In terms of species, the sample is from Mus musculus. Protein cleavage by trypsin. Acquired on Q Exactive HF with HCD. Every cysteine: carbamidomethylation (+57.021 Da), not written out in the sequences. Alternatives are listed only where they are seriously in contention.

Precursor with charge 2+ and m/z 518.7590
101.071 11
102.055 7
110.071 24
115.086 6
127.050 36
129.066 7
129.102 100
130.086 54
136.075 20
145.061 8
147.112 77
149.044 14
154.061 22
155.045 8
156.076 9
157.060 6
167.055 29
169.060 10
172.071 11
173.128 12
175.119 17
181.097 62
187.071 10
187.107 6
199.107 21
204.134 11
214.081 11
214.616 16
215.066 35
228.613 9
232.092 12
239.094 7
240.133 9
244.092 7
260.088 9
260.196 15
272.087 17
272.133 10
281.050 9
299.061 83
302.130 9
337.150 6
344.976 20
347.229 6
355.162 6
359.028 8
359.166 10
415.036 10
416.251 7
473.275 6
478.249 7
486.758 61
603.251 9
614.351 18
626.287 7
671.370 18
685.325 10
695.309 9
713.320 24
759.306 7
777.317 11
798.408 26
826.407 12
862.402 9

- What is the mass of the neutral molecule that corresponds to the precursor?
  M = (m/z − 1.00728) × 2 = 1035.503 Da.

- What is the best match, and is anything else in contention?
  RDSPM[+15.9949]SSLK (very strong, 99%)

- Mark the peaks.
  147.11 is y1 +K; 260.20 is y2 +L; 347.23 is y3 +S; 272.13 is b2 +RD; 359.17 is b3 +S; 228.61 is b4 2+ +P; 603.25 is b5 +M[+15.9949]; 302.13 is b5 2+; 777.32 is b7 +SS; 129.10 is y1-H2O; 130.09 is y1-NH3; 416.25 is y4-H2O; 614.35 is y6-CH4SO; 862.40 is y8-H2O; 626.29 is b6-CH4SO; 713.32 is b7-CH4SO; 759.31 is b7-H2O; 826.41 is b8-CH4SO; 486.76 is prec-CH4SO 2+

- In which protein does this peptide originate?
  NACHT, LRR and PYD domains-containing protein 3 (Nlrp3, Q8R4B8), residues 192 to 200.

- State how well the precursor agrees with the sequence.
  Since the calculated m/z is 518.7582, the error works out to +1.5 ppm.